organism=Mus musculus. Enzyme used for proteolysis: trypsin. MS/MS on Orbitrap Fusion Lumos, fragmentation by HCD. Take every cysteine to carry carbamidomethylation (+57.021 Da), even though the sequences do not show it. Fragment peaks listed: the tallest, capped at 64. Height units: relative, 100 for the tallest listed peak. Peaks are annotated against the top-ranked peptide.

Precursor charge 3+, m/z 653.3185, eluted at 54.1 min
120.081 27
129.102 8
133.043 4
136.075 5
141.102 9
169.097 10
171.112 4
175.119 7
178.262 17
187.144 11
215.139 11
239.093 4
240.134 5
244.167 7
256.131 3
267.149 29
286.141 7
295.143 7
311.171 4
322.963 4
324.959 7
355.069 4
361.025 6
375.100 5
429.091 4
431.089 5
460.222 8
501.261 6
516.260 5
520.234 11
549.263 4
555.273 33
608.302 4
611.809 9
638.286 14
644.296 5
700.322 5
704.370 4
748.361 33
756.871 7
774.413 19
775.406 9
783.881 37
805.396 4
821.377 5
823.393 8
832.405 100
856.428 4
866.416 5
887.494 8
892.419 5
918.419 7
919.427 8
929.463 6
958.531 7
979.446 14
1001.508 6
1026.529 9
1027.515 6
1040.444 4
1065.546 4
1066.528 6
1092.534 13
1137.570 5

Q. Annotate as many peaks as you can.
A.
| m/z | ion |
|---|---|
| 175.12 | y1 |
| 638.29 | y5 |
| 866.42 | y7 |
| 1066.53 | y9 |
| 611.81 | y10²⁺ |
| 748.36 | y13²⁺ |
| 783.88 | y14²⁺ |
| 832.41 | y15²⁺ |
| 555.27 | y15³⁺ |
| 295.14 | b2 |
| 892.42 | b8 |
| 1092.53 | b10 |
| 823.39 | y15-H2O²⁺ |
| 267.15 | a2 |
| 141.10 | internal-PA-CO |
| 169.10 | internal-PA |
| 256.13 | internal-PAS |
| 120.08 | immonium F |
| 136.08 | immonium Y |

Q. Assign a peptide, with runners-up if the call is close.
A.
1) FFPASADRTVIDYNGER (very high, 99%)